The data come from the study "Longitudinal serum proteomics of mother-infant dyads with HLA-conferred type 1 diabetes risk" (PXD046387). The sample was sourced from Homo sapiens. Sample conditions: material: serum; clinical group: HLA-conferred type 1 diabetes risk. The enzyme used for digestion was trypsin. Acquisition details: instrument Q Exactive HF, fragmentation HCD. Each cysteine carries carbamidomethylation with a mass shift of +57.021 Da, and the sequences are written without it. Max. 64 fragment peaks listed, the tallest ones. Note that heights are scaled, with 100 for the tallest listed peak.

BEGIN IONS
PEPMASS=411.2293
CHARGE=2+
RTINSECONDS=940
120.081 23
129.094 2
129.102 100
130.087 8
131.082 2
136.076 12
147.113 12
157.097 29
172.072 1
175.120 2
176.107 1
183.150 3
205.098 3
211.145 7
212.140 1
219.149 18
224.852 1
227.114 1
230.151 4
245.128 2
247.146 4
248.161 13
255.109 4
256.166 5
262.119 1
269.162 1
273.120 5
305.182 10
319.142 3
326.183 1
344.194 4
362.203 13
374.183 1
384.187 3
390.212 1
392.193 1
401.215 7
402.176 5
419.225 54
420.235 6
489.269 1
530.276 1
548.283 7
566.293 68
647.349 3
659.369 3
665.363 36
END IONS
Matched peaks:
- 129.102: a2
- 566.293: y4
- 419.225: b4
- 665.363: y5
- 157.097: b2
- 136.076: immonium Y
- 548.283: y4-H2O
- 401.215: b4-H2O
- 256.166: b3
- 273.120: y2-NH3
- 175.120: y1
Sequences that fit:
* VGVYLDR | 80%
Precursor neutral mass: 820.444 Da